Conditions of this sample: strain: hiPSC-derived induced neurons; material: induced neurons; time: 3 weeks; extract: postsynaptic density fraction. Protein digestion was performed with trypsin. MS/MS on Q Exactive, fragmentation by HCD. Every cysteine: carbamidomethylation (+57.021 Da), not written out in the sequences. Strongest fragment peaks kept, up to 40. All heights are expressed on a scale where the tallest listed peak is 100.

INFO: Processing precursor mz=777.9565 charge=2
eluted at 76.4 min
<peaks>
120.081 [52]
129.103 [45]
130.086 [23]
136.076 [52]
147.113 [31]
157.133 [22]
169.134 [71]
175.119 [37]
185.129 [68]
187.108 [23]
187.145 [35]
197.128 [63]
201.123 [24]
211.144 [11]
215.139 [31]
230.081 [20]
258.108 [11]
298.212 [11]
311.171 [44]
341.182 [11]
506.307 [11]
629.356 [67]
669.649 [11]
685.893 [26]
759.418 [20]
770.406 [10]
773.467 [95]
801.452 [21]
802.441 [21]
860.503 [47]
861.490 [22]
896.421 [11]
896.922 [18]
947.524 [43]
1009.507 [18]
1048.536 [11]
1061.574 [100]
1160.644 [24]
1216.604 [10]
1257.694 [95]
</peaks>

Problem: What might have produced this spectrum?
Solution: LALPVNSSPAVIFAR
Conf.: high, 99%

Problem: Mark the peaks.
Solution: 120.081 is imm. F | 157.133 is a2 | 169.134 is PV-CO internal | 175.119 is y1 | 185.129 is b2 | 197.128 is PV internal | 211.144 is LP internal | 298.212 is b3 | 311.171 is PVN internal | 506.307 is y4 | 629.356 is y12^2+ | 685.893 is y13^2+ | 773.467 is y7 | 860.503 is y8 | 861.490 is b9-H2O | 947.524 is y9 | 1061.574 is y10 | 1160.644 is y11 | 1257.694 is y12

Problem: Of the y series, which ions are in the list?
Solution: y1, y4, y7, y8, y9, y10, y11, y12 and y13.

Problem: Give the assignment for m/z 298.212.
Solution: m/z 298.212 = b3; the first 3 residues (LAL), charge 1+.

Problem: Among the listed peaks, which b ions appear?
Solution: b2 and b3.

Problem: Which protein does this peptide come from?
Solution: Choline O-acetyltransferase (CHAT, P28329, Homo sapiens), residues 208 to 222 (other genes whose proteins hold it: 1).